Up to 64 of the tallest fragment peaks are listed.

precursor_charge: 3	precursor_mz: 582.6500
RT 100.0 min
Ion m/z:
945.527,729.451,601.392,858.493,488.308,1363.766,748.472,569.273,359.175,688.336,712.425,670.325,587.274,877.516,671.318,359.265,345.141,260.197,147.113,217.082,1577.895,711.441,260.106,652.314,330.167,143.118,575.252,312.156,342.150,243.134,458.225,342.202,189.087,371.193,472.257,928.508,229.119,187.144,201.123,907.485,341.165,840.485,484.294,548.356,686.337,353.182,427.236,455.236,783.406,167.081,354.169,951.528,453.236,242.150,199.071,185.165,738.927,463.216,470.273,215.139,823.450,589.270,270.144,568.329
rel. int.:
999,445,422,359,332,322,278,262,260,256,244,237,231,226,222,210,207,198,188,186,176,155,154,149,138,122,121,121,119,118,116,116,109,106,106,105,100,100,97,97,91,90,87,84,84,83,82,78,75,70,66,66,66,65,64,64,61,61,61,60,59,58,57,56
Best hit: QMVIDTLSEQIEVLK
Confidence: almost certain
Modified residues: none | Mass error: +0.0 ppm | Bond coverage: 12 of 14 | Source protein: DUF4795 domain-containing protein (g.27942, A0A1B6GVF0)
What each peak is:
mz,ion
147.113,y1
260.197,y2
359.265,y3
488.308,y4
601.392,y5
729.451,y6
858.493,y7
945.527,y8
260.106,b2
359.175,b3
472.257,b4
688.336,b6
711.441,y6-H2O
712.425,y6-NH3
840.485,y7-H2O
341.165,b3-H2O
342.150,b3-NH3
455.236,b4-NH3
569.273,b5-H2O
670.325,b6-H2O
783.406,b7-H2O
187.144,TL-CO internal
189.087,DT-CO internal
199.071,DT-H2O internal
201.123,LS internal
215.139,TL internal
217.082,DT internal
229.119,ID internal
242.150,QI internal
243.134,IE internal
312.156,IDT-H2O internal
330.167,IDT internal
342.202,IEV internal
345.141,SEQ internal
353.182,EQI-H2O internal
371.193,EQI internal
458.225,LSEQ internal

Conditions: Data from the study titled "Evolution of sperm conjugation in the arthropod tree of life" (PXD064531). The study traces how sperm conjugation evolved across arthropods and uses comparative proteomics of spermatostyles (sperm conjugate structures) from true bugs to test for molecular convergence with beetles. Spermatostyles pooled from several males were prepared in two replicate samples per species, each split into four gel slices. Sample details: organism: Cuerna striata; material: spermatostyles (pooled from several males); extract: SDS-PAGE gel slice, in-gel tryptic digest; fraction: gel slice 3. Digestion: trypsin. Data acquired on Orbitrap Fusion Lumos.